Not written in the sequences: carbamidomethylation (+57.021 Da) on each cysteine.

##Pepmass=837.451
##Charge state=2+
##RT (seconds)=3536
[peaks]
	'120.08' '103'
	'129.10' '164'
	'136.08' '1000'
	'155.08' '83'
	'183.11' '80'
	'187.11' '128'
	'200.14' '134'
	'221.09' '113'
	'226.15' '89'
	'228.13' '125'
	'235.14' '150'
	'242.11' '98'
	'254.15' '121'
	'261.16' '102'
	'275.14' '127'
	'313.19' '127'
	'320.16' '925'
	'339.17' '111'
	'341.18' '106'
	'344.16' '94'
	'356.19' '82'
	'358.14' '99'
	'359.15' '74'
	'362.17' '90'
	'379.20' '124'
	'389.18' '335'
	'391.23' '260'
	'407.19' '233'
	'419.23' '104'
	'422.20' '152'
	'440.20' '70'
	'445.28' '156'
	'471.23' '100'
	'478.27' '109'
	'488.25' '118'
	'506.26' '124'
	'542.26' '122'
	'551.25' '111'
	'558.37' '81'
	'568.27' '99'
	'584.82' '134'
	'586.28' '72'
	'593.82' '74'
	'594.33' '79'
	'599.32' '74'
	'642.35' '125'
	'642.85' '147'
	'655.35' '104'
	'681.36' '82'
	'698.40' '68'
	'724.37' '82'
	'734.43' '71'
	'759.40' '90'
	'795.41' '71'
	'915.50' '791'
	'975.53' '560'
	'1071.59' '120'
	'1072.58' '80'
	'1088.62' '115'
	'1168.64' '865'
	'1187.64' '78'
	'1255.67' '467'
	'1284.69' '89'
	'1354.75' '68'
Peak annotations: 129.10 a2 | 136.08 imm Y | 155.08 int PG | 187.11 int VS | 200.14 int LN-CO | 221.09 int GY | 228.13 int LN | 242.11 int SPG | 254.15 int PGV | 261.16 y2 | 320.16 b3 | 341.18 int VSPG | 358.14 int PME | 391.23 a4 | 407.19 int GYVS | 419.23 b4 | 445.28 y4 | 471.23 int PMEI | 478.27 a5 | 488.25 b5-H2O | 506.26 b5 | 542.26 int PMEIA | 558.37 y5 | 584.82 y11++ | 655.35 int PMEIAL | 759.40 b8 | 915.50 y8 | 1071.59 y10 | 1168.64 y11 | 1255.67 y12 | 1354.75 y13
Candidate sequences:
* VGYVSPGVPMEIALNK, very strong
Chemical formula: C76H124N18O22S; Calculated monoisotopic mass: 1672.8858 Da; Share of listed intensity explained: 65%; Bond coverage: 8 of 15; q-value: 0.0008; Protein: Hypoxia up-regulated protein 1 (PSYICH_LOCUS4985, A0A9P0CK86); Residues: 37-52; Protein's organism: Psylliodes chrysocephalus; Precursor neutral mass: 1672.887 Da; Residues the ladder does not order: V1-Y3, G7-V8, P9-E11, A13-L14, N15-K16

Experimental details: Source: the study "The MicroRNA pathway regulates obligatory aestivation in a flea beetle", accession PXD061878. Sample origin: Psylliodes chrysocephalus. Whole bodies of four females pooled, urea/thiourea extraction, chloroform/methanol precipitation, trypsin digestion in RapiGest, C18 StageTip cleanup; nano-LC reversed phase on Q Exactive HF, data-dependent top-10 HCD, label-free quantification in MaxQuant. The sample: material: whole body, adult females (pool of 4). Protein digestion was performed with trypsin. Fragmentation used: HCD.